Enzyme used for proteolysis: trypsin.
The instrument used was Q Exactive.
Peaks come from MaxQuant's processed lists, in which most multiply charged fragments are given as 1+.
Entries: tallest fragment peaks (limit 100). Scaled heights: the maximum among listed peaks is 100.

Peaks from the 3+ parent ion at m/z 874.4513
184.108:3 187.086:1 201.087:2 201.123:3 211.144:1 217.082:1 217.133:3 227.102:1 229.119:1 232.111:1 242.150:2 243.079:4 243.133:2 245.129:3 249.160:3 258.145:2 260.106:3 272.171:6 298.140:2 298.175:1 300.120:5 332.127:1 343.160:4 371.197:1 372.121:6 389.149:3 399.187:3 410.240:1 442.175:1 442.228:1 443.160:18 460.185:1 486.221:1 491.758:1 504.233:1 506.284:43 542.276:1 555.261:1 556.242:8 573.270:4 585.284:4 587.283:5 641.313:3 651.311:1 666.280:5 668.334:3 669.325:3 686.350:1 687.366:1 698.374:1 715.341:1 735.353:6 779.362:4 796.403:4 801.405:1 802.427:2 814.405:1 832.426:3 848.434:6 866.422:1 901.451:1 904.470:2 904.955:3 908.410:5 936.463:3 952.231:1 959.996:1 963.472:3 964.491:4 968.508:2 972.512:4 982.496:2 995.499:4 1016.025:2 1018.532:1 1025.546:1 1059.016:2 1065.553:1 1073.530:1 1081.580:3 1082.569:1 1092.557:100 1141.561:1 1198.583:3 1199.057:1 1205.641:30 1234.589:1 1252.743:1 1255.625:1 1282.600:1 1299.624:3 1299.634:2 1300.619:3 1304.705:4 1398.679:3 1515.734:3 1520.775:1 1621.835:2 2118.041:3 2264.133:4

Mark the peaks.
201.087  internal EA
201.123  internal VT
211.144  internal LP
217.082  internal TD
232.111  a2
242.150  internal LQ
243.079  b2-NH3
245.129  y4-NH3^2
260.106  b2
272.171  y2
332.127  internal MEA
343.160  internal LND
372.121  b3-NH3
389.149  b3
442.175  b4-H2O
443.160  b4-NH3
460.185  b4
506.284  y4
555.261  b5-H2O
556.242  b5-NH3
573.270  b5
587.283  internal PFLND
668.334  b6-H2O
669.325  b6-NH3
686.350  b6
735.353  y6
796.403  b7-H2O
814.405  b7
848.434  y7
901.451  b8
904.470  y16^2
959.996  y17-NH3^2
968.508  y17^2
982.496  b9-H2O
995.499  y8
1016.025  y18-H2O^2
1081.580  y19^2
1092.557  y9
1198.583  b11-H2O
1205.641  y10
1299.624  b12-H2O
1300.619  b12-NH3
1304.705  y11
1398.679  b13-H2O
1520.775  y13
1621.835  y14

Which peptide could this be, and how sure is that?
* QMEALLQSVTDTVLPFLNDPHPR: 0.99

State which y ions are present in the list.
y2, y4, y6, y7, y8, y9, y10, y11, y13, y14, y16, y17 and y19.

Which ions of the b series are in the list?
b2, b3, b4, b5, b6, b7 and b8.

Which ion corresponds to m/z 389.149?
m/z 389.149 is b3: the first 3 residues (QME), charge 1+.

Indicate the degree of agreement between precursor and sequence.
From the calculated m/z, 874.4513, an error of +0.1 ppm follows.